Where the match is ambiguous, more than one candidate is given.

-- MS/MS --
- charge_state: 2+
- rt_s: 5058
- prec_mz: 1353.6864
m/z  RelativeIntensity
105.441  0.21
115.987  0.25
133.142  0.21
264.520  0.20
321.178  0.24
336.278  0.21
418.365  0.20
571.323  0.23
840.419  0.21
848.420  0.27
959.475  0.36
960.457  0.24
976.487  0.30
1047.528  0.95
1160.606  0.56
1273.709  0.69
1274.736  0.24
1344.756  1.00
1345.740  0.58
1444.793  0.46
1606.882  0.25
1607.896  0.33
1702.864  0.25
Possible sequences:
1. LAGAEEWTQNYVALLAQNYHLSSK, high
PTMs: none; Elemental formula: C122H184N32O38; Mass error: +4.9 ppm; Intensity explained: 52%; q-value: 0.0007; Taxon: Saccharomyces cerevisiae; Neutral mass: 2705.358 Da; Residues whose order the peaks leave open: L1-N10, Y11-A13, N18-Y19, H20-L21, S22-K24
Peak identities:
ion	m/z
y3	321.18
y5	571.32
y7	848.42
y8-17	959.48
y8	976.49
y9	1047.53
y10	1160.61
y11	1273.71
y14	1606.88
y14 13C	1607.90
y15-18	1702.86

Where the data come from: The sample derives from Saccharomyces cerevisiae. Experimental condition: material: mitochondria; genotype: wild type; method: Orbitrap Exploris 480, DDA positive mode. The digestion used trypsin. Peptide fragmentation: HCD.